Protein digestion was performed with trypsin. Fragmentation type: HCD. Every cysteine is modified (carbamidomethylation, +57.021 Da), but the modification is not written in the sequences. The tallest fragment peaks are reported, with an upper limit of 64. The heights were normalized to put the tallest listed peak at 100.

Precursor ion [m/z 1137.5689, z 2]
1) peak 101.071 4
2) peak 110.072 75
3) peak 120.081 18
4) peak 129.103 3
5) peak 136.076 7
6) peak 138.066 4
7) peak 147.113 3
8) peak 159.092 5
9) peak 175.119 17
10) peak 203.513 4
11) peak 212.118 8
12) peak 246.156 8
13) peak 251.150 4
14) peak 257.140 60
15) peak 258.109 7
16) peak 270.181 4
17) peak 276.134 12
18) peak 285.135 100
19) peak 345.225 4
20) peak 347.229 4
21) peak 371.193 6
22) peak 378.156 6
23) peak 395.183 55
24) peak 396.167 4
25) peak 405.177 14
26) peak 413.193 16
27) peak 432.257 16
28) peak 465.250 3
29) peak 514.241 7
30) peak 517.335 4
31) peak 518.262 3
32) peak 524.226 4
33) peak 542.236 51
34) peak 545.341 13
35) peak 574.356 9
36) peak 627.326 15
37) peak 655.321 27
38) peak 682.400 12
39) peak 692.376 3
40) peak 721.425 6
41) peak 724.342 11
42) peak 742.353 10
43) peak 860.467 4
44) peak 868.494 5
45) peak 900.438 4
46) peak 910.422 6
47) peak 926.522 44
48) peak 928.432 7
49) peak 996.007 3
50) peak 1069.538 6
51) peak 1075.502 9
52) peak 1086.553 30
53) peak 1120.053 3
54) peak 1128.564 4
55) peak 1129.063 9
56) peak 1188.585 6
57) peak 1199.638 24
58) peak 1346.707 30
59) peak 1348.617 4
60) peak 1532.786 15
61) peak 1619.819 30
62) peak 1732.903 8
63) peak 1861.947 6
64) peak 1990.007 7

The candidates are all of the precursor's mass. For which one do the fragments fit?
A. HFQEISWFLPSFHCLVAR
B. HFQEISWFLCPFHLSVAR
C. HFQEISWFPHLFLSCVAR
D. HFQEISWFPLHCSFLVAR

Result: B, HFQEISWFLCPFHLSVAR. Count the b and y ions that match: 19 for A, 24 for B, 17 for C and 17 for D.

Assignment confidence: confident, 99%
Assigned peaks: b2 (285.14), Imm-H (110.07), a2 (257.14), b3-H2O (395.18), b4 (542.24), y8 (926.52), y9 (1086.55), y13 (1619.82), y11 (1346.71), b5 (655.32), y10 (1199.64), Imm-F (120.08), y1 (175.12), y4 (432.26), b3 (413.19), y12 (1532.79), a5 (627.33), int. FQE (405.18), y5 (545.34), y6 (682.40), int. FQ (276.13), b6-H2O (724.34), b6 (742.35), b8 (1075.50), prec-NH3(2+) (1129.06), y14 (1732.90), y2 (246.16), a4 (514.24), int. QE (258.11), b7 (928.43), y16 (1990.01), y15 (1861.95), b9 (1188.59), b7-H2O (910.42), int. QEI (371.19), Imm-W (159.09), prec-H2O(2+) (1128.56), a7 (900.44), b3-NH3 (396.17), b4-H2O (524.23), y3 (345.23), b10 (1348.62), Imm-Q (101.07), int. HL (251.15), int. FQEI (518.26)